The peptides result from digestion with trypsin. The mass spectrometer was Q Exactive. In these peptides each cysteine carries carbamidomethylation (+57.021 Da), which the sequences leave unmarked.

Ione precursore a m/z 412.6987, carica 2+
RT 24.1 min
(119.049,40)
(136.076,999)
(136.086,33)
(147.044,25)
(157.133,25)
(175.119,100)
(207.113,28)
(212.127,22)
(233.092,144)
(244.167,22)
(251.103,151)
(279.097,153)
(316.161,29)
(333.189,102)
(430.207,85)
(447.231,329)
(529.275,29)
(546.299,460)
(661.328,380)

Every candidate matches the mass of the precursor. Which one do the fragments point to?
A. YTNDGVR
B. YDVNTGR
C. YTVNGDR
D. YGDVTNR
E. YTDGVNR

B. Count of matched b and y ions: 2 for A, 6 for B, 2 for C, 2 for D and 2 for E.

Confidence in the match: 99%
Peak assignments: imm Y 136.076, y1 175.119, a2 251.103, b2 279.097, y3-NH3 316.161, y3 333.189, y4-NH3 430.207, y4 447.231, y5-NH3 529.275, y5 546.299, y6 661.328